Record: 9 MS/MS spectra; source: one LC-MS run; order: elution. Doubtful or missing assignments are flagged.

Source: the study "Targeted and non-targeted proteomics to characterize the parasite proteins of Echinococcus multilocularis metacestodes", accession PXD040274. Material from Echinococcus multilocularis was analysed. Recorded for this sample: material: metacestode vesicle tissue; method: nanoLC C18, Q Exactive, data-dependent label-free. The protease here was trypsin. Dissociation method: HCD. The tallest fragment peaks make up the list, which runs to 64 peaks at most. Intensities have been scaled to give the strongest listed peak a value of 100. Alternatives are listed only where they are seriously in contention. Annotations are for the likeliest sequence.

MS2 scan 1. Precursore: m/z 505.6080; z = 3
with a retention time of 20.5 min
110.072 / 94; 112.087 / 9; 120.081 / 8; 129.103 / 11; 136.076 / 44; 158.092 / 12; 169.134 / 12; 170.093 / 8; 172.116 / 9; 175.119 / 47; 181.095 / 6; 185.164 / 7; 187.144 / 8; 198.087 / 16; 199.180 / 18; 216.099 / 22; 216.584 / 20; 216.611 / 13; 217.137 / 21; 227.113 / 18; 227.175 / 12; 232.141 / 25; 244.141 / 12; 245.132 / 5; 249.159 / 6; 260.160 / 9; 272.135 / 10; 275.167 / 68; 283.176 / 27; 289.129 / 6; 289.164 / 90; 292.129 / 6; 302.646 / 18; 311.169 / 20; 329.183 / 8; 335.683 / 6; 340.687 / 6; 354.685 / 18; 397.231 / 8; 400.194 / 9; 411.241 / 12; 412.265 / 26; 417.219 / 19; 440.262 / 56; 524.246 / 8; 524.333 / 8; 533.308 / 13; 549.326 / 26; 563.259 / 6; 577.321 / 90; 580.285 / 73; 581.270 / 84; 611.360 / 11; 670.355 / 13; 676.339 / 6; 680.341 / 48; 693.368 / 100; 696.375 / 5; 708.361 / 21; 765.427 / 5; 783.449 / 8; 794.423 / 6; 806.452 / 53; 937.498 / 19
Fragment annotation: Imm-H (110.072) | Imm-R-17 (112.087) | Imm-Y (136.076) | y1-17 (158.092) | y1 (175.119) | int(IL-28) (199.180) | int(MI-28) (217.137) | b2-17 (227.113) | int(IL) (227.175) | b2 (244.141) | int(MI) (245.132) | y2-17 (272.135) | y2 (289.164) | int(YQ) (292.129) | b6^2 (354.685) | y3-17 (400.194) | a4 (412.265) | y3 (417.219) | b4 (440.262) | a5 (549.326) | y4-17 (563.259) | b5 (577.321) | y4 (580.285) | b11^2 (670.355) | y5-17 (676.339) | y5 (693.368) | b6 (708.361) | y6 (806.452) | y7 (937.498)
Proposed sequence: SRPVHMILYQNR with an M+1 precursor, probability 99%
Modifications: none; Intensity explained: 63%

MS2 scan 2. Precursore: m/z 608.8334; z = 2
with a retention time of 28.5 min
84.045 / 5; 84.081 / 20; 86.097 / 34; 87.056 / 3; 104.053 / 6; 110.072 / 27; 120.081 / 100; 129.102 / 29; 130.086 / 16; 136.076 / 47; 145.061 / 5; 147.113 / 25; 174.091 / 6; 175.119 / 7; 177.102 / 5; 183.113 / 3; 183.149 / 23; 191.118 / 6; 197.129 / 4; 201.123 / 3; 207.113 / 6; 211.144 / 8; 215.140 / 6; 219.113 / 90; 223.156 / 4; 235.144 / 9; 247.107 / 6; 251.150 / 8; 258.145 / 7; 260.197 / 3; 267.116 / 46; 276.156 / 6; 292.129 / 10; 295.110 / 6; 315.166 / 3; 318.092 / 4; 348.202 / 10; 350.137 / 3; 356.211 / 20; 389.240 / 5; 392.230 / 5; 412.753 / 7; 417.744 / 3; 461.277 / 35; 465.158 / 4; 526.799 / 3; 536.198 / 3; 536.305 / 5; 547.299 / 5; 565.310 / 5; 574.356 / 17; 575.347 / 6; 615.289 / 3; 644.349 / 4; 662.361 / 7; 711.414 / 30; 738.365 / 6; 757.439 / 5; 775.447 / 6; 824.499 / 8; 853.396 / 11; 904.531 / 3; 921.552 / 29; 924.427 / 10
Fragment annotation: Imm-K-17 (84.081) | Imm-L/I (86.097) | Imm-N (87.056) | Imm-M (104.053) | Imm-H (110.072) | y1-18 (129.102) | y1-17 (130.086) | Imm-Y (136.076) | y1 (147.113) | int(SL-18) (183.113) | int(PL-28) (183.149) | int(SL) (201.123) | int(PL) (211.144) | int(LH-28) (223.156) | int(LH) (251.150) | y2 (260.197) | a2 (267.116) | b2 (295.110) | int(LNS) (315.166) | int(PLH) (348.202) | y6^2 (356.211) | y7^2 (412.753) | y9^2 (526.799) | y5 (574.356) | int(PLHLNS) (662.361) | y6 (711.414) | y7 (824.499) | y8-17 (904.531) | y8 (921.552)
Proposed sequence: YMPLHLNSLK with an M+1 precursor, probability 99%
Modifications: none; Intensity explained: 53%

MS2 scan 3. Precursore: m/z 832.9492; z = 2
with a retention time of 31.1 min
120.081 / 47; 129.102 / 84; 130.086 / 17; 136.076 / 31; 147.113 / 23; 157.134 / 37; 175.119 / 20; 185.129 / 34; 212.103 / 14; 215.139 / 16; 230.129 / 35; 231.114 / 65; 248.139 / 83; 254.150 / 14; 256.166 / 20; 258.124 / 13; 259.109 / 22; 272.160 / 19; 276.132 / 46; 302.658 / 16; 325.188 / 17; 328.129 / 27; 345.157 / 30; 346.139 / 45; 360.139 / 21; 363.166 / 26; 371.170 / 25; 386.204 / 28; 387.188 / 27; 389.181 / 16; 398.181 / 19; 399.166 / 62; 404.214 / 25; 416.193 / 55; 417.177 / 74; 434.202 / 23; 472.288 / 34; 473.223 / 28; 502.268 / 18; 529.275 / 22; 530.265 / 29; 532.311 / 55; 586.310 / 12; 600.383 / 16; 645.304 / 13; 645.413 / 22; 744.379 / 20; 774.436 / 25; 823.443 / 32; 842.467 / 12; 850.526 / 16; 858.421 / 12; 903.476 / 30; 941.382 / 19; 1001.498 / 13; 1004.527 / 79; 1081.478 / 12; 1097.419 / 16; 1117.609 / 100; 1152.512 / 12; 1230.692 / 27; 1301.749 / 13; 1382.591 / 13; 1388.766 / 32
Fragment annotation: Imm-F (120.081) | y1-18 (129.102) | y1-17 (130.086) | y1 (147.113) | int(AI-28) (157.134) | int(AI) (185.129) | int(LT) (215.139) | a2 (248.139) | int(SAI-18) (254.150) | b2-18 (258.124) | b2-17 (259.109) | int(SAI) (272.160) | b2 (276.132) | b3-18 (345.157) | b3-17 (346.139) | int(TEE) (360.139) | b3 (363.166) | y3-18 (386.204) | y3-17 (387.188) | y3 (404.214) | b4-18 (416.193) | b4-17 (417.177) | b4 (434.202) | int(LTEE) (473.223) | b5-18 (529.275) | b5-17 (530.265) | y4 (532.311) | y6 (774.436) | precursor-18^2 (823.443) | y7 (903.476) | b9-18 (1001.498) | y8 (1004.527) | y9 (1117.609) | y10 (1230.692)
Proposed sequence: QFSAILTEEIKQEK with an M+1 precursor, probability 99%
Modifications: none; Intensity explained: 65%

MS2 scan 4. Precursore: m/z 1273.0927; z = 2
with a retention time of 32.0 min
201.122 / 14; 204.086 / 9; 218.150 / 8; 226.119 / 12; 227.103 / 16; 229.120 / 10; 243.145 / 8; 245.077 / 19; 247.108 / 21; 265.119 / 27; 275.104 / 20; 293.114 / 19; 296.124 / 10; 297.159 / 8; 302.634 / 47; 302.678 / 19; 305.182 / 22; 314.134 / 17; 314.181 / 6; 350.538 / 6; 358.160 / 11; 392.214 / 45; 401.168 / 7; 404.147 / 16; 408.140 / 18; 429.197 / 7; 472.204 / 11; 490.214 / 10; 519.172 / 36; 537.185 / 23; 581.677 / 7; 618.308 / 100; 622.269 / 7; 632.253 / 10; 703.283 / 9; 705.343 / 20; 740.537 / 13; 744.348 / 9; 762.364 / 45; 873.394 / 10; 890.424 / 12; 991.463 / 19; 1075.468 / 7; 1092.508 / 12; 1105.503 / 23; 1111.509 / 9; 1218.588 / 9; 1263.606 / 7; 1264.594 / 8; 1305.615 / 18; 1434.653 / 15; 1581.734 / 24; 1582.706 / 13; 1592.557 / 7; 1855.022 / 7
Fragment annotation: y2-17 (201.122) | y2 (218.150) | int(PE) (227.103) | int(DL) (229.120) | int(NK) (243.145) | int(ED) (245.077) | a2 (265.119) | b2-18 (275.104) | b2 (293.114) | int(SPE-18) (296.124) | y3 (305.182) | int(SPE) (314.134) | int(ANK) (314.181) | int(EDL) (358.160) | y4 (392.214) | int(SPES) (401.168) | b3-18 (404.147) | int(YED) (408.140) | int(EDLA) (429.197) | int(PESSA) (472.204) | b4-18 (519.172) | b4 (537.185) | y6 (618.308) | b5-18 (632.253) | b6-18 (703.283) | y7 (705.343) | y8-18 (744.348) | y8 (762.364) | y9-17 (873.394) | y9 (890.424) | y10 (991.463) | b9-18 (1092.508) | y11 (1105.503) | b20-18^2 (1111.509) | y12 (1218.588) | precursor-18^2 (1263.606) | y13 (1305.615) | y14 (1434.653) | y15 (1581.734)
Proposed sequence: EYEDLANKFESLNTQGSPESSAK with an M+1 precursor, probability 98%
Modifications: none; Intensity explained: 78%

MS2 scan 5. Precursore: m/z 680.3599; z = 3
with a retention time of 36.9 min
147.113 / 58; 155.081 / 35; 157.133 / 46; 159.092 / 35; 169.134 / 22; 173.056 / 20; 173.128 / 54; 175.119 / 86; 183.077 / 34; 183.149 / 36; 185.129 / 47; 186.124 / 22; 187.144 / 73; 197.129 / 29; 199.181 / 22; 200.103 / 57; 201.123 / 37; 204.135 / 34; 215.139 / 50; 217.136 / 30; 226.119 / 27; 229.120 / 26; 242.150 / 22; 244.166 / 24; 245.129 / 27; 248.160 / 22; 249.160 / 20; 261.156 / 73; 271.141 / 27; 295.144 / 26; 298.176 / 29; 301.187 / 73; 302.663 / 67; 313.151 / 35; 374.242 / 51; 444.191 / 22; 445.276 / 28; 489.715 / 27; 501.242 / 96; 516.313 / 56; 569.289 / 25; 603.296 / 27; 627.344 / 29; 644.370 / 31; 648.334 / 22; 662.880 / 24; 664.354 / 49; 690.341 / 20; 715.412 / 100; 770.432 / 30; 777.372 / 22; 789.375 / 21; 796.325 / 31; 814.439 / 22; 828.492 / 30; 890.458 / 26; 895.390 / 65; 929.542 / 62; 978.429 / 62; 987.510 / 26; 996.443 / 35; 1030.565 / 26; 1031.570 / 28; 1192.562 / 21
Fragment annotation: y1 (147.113) | b2 (173.056) | y2-18 (186.124) | y2 (204.135) | int(ALG) (242.150) | y3 (261.156) | int(AQA) (271.141) | y4 (374.242) | y5 (445.276) | b10-18^2 (489.715) | y6 (516.313) | y7-17 (627.344) | y7 (644.370) | y8 (715.412) | b8 (796.325) | y9 (828.492) | b9 (895.390) | y10 (929.542) | b10-18 (978.429) | b10 (996.443) | b12-18 (1192.562)
Proposed sequence: DGADVHSNVTITLAQAALGGK with an M+1 precursor, probability 99%
Modifications: none; Intensity explained: 36%

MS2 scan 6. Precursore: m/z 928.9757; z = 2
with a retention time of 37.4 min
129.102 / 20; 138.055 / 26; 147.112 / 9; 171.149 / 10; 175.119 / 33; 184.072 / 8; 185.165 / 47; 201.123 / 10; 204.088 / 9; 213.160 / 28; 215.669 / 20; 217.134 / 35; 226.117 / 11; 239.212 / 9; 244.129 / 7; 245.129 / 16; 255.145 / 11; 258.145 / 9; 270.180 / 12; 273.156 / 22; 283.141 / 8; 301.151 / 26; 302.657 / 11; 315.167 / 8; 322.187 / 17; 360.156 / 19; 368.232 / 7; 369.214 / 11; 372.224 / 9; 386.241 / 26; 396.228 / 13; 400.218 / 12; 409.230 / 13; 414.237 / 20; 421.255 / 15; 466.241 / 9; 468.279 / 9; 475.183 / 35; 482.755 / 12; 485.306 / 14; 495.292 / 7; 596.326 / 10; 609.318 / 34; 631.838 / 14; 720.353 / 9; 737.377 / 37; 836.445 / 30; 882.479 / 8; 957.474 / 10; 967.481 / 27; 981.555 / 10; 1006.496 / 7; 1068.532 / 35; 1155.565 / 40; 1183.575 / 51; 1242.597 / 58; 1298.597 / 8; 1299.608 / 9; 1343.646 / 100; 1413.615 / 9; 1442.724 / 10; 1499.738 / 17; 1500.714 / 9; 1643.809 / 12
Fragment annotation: y1 (175.119) | a2 (185.165) | int(VT) (201.123) | b2 (213.160) | int(SGV-18) (226.117) | int(SGV) (244.129) | int(LGS) (258.145) | b3 (270.180) | int(GSGV) (301.151) | int(LGSG) (315.167) | y2 (322.187) | a5 (386.241) | b5-18 (396.228) | b5 (414.237) | y3 (421.255) | b6-18 (495.292) | y5 (609.318) | y6-17 (720.353) | y6 (737.377) | y7 (836.445) | y8 (967.481) | y9 (1068.532) | y10 (1155.565) | y11 (1242.597) | y12 (1343.646) | y13 (1442.724) | y14 (1499.738)
Proposed sequence: VLGSGVTSSTMVQGMVFR with an M+1 precursor, probability 99%
Modifications: none; Intensity explained: 57%

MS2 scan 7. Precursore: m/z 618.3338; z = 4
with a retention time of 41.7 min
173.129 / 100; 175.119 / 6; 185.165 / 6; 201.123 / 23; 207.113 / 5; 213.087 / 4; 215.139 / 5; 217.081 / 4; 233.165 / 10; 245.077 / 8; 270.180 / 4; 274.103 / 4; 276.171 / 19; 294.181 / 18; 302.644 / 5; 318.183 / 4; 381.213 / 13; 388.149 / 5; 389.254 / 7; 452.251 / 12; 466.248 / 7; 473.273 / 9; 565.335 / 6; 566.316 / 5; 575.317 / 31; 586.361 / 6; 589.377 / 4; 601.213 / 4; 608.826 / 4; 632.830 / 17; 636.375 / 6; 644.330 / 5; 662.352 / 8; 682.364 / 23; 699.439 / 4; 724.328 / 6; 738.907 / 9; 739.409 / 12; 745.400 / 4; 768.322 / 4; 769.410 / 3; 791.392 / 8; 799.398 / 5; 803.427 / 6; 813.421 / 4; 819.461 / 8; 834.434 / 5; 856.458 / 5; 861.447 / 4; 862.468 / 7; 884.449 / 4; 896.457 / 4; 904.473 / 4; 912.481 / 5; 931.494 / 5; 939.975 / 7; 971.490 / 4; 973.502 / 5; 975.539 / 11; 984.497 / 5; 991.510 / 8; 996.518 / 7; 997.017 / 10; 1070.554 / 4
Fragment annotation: a2 (173.129) | b2 (201.123) | int(DE-28) (217.081) | int(DE) (245.077) | int(SAD) (274.103) | y2-18 (276.171) | y2 (294.181) | y3 (381.213) | int(LFK) (389.254) | y4 (452.251) | y5 (565.335) | y10-18^2 (566.316) | y10^2 (575.317) | b5 (589.377) | y11^2 (632.830) | y6 (636.375) | y12^2 (682.364) | y13^2 (738.907) | y13^2 M+1 (739.409) | y14^2 (803.427) | b8 (862.468) | y16^2 (896.457) | y17^2 (939.975) | b9-18 (973.502) | b9 (991.510) | y18^2 (996.518) | y18^2 M+1 (997.017)
Proposed sequence: SLFKLSADELVDEREVALASFK with an M+3 precursor, probability 99%
Modifications: none; Intensity explained: 65%

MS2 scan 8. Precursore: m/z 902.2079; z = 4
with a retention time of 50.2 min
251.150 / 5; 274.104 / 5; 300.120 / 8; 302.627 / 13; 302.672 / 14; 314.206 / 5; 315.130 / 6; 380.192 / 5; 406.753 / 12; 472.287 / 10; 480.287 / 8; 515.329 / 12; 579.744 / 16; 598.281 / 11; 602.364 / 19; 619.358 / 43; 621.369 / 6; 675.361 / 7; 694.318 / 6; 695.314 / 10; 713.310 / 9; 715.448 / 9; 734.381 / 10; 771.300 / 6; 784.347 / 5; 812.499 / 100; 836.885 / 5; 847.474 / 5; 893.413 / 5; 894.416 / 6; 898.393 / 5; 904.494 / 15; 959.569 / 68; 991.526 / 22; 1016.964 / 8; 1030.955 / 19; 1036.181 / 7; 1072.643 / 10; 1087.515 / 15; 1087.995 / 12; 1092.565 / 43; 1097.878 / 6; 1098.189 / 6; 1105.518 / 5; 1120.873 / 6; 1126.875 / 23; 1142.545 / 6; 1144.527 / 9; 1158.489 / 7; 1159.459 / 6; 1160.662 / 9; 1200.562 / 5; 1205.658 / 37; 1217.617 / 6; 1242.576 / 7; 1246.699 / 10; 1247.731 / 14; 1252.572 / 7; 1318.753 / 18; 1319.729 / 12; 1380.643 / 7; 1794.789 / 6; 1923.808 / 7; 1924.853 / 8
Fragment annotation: int(SGE) (274.104) | b3 (314.206) | int(LEH) (380.192) | y4 (472.287) | y5 (619.358) | y6 (734.381) | y7 (847.474) | y8 (904.494) | y9 (991.526) | y10 (1092.565) | y29^3 (1097.878) | y30^3 (1126.875) | b21^2 (1200.562) | y11 (1205.658) | y12 (1318.753)
Proposed sequence: LLSGESDVELEREDATYLEHLLTSGIDFPISR with an M+1 precursor, probability 90%
Modifications: none; Intensity explained: 30%

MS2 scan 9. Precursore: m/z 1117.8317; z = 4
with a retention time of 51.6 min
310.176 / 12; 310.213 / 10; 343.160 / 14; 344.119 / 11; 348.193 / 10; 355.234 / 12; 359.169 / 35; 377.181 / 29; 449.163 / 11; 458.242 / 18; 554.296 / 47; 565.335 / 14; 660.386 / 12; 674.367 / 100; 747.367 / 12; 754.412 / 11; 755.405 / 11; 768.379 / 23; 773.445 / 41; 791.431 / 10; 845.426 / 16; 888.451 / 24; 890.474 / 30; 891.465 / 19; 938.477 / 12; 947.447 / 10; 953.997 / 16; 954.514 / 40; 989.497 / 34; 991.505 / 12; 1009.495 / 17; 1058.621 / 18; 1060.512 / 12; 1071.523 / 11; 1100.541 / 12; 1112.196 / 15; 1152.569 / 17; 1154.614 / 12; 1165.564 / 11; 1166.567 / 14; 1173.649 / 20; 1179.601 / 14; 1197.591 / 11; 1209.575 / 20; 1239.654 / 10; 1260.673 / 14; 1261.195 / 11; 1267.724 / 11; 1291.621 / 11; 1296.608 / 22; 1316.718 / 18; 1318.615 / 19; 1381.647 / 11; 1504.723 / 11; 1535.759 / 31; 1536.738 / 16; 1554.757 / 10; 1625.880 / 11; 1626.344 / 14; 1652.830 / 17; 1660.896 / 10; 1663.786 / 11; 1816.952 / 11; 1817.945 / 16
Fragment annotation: y2 (310.176) | int(DIN) (343.160) | int(NDN) (344.119) | int(LYA) (348.193) | b3-18 (359.169) | b3 (377.181) | int(ADFD) (449.163) | b4-18 (458.242) | y4 (554.296) | y6 (754.412) | y8 (954.514) | y11 (1267.724) | y23^2 (1316.718) | b28-17^2 (1535.759) | y29^2 (1625.880) | y16 (1816.952) | y16 M+1 (1817.945)
Proposed sequence: FQTVADINDNVADFDGILYAIVQKPDSHILTVSISLPFYK with an M+1 precursor, probability 20% or FQTVADIN(+0.98)DNVADFDGILYAIVQKPDSHILTVSISLPFYK, probability 15% or FQTVADINDN(+0.98)VADFDGILYAIVQKPDSHILTVSISLPFYK, probability 15% or FQTVADINDNVADFDGILYAIVQ(+0.98)KPDSHILTVSISLPFYK, probability 5%
Either deamidation, or the instrument picked a heavier isotope.